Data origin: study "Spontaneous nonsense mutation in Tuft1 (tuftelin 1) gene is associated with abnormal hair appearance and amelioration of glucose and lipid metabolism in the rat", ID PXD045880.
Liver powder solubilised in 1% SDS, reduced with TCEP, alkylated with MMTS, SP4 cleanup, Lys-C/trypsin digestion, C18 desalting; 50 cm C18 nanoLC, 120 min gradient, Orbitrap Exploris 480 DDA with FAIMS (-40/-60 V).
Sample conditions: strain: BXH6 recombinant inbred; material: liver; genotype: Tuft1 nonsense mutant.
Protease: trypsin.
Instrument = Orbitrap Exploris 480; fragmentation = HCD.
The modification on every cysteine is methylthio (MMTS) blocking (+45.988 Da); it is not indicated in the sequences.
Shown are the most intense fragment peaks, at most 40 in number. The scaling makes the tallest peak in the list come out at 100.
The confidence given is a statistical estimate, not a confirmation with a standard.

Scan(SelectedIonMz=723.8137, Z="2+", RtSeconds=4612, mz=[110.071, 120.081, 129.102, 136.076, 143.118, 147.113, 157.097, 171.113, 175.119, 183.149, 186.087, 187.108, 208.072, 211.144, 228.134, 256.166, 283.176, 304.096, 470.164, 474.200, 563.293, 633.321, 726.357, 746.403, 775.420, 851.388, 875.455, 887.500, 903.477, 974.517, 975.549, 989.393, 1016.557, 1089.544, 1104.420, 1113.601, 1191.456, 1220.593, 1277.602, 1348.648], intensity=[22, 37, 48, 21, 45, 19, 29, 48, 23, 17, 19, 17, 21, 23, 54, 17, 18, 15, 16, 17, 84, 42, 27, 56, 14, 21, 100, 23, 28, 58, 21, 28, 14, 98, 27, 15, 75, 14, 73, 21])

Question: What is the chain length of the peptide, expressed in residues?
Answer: Length: 13 residues.

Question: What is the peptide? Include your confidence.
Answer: GVVSDNCYPFSGR, probability 99%

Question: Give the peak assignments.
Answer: 563.29 (y(5)); 1191.46 (y(10)); 129.10 (a(2)); 120.08 (imm. F); 157.10 (b(2)); 989.39 (y(8)); 1104.42 (y(9)); 726.36 (y(6)); 175.12 (y(1)); 136.08 (imm. Y); 256.17 (b(3))

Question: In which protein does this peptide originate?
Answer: Tubulointerstitial nephritis antigen-like (Tinagl1, Q9EQT5), residues 285 to 297.

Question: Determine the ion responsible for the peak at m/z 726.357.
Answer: m/z 726.357 represents y(6), namely the last 6 residues (YPFSGR), charge 1+.

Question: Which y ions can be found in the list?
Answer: y1, y5, y6, y8, y9 and y10.

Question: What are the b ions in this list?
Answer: b2 and b3.